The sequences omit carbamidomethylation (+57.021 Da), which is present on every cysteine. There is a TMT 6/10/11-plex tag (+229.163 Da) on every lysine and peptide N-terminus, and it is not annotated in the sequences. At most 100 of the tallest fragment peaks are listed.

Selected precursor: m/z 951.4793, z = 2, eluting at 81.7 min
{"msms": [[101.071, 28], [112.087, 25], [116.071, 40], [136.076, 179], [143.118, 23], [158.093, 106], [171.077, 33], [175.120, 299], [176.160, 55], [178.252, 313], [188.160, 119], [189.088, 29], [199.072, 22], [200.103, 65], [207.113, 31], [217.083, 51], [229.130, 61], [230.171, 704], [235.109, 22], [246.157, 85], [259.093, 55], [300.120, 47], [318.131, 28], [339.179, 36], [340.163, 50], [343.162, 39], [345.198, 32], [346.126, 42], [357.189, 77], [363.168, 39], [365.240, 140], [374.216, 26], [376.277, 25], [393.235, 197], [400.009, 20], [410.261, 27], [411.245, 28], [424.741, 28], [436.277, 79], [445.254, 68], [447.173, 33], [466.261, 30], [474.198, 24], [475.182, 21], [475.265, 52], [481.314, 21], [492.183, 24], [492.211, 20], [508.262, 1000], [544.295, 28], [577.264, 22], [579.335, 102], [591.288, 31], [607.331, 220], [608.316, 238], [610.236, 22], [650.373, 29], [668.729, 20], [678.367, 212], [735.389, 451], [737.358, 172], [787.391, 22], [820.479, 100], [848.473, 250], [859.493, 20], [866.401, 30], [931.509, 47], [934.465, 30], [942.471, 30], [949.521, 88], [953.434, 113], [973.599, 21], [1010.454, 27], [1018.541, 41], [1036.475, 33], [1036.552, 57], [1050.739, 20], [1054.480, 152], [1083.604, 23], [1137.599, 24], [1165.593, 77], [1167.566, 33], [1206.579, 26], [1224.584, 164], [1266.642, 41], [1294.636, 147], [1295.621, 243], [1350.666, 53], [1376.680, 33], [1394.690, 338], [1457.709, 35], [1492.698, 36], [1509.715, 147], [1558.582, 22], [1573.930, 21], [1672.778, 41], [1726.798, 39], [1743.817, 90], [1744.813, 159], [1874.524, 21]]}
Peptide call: YDVAGITSEEYAQAR
Probability correct: 0.99
Elemental formula: C80[13C]4H129N20[15N]O29
Theoretical neutral mass: 1900.9370 Da
Intensity explained: 81%
Cleavages seen: 14 of 14
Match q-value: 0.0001
Protein: Phosphoribosylformylglycinamidine synthase (Dhaf_1471, B8FNZ8)
Location: 46-60
Protein's organism: Desulfitobacterium hafniense
Precursor neutral mass: 1900.944 Da
Fragment assignments: y(1) at 175.120, y(2) at 246.157, y(3) at 374.216, y(4) at 445.254, y(5) at 608.316, y(6) at 737.358, y(7) at 866.401, y(8) at 953.434, y(9) at 1054.480, y(10) at 1167.566, y(11) at 1224.584, y(12) at 1295.621, y(13) at 1394.690, y(14) at 1509.715, b(1) at 393.235, b(2) at 508.262, b(3) at 607.331, b(4) at 678.367, b(5) at 735.389, b(6) at 848.473, b(7) at 949.521, b(8) at 1036.552, b(9) at 1165.593, b(10) at 1294.636, b(11) at 1457.709, y(1)-NH3 at 158.093, y(2)-NH3 at 229.130, y(3)-NH3 at 357.189, y(5)-NH3 at 591.288, y(9)-H2O at 1036.475, y(11)-H2O at 1206.579, y(13)-H2O at 1376.680, y(14)-NH3 at 1492.698, b(7)-H2O at 931.509, b(8)-H2O at 1018.541, a(1) at 365.240, a(3) at 579.335, a(4) at 650.373, a(6) at 820.479, a(9) at 1137.599, a(10) at 1266.642, prec-H2O++ at 942.471, int(TS-H2O) at 171.077, int(TS) at 189.088, int(SE-H2O) at 199.072, int(AQ) at 200.103, int(YA-CO) at 207.113, int(SE) at 217.083, int(YA) at 235.109, int(EE) at 259.093, int(TSE-H2O) at 300.120, int(TSE) at 318.131, int(DVAG) at 343.162, int(SEE) at 346.126, int(YAQ) at 363.168, int(TSEE) at 447.173, int(EYAQ) at 492.211, Q immonium at 101.071, R-NH3 immonium at 112.087, Y immonium at 136.076, intact tag at 230.171

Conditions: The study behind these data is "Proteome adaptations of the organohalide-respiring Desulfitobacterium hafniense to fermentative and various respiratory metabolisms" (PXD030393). Taxon: Desulfitobacterium hafniense DCB-2. Sample conditions: strain: DCB-2; material: cells; extract: OFF-Gel peptide fraction; fraction: 01. The digestion used trypsin. Measured on Orbitrap Fusion Lumos (HCD).